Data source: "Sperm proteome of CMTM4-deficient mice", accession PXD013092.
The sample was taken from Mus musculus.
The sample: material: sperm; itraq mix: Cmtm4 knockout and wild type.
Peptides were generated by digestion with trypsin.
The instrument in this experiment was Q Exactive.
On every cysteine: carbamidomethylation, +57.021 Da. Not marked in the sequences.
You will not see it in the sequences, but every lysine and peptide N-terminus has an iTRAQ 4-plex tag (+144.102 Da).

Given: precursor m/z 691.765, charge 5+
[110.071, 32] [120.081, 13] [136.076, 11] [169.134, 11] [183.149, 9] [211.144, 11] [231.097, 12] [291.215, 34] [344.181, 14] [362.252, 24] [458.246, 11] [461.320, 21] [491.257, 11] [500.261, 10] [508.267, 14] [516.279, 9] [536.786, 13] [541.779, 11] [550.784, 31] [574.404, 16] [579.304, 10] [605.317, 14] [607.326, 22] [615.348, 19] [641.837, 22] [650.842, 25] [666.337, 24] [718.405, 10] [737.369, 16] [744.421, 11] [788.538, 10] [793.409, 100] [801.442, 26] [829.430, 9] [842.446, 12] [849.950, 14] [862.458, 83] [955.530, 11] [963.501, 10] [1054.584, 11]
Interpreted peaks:
- 291.22: y1
- 508.27: y3
- 579.30: y4
- 666.34: y5
- 862.46: y7
- 500.26: y8++
- 737.37: y12++
- 829.43: y14++
- 458.25: b3
- 605.32: b4
- 718.41: b5
- 963.50: b8
- 550.78: b9++
- 607.33: b10++
- 650.84: b11++
- 793.41: b14++
- 849.95: b15++
- 491.26: y8-H2O++
- 801.44: b6-H2O
- 541.78: b9-H2O++
- 641.84: b11-H2O++
- 231.10: int(TE)
- 344.18: int(ITE)
- 110.07: immonium H
- 120.08: immonium F
Possible sequences: {"NQAFLTGSHISVADLVAITELMHPVSAGCK": 0.99}
Modified residues: only the fixed ones | Bond coverage: 17 of 29 | From protein: Glutathione S-transferase theta-3 (Gstt3, Q99L20) | Protein's organism: Mus musculus | Order not shown by the fragments: N1-A3, T6-S8, V12-D14, A17-I18, T19-M22, P24-V25, G28-C29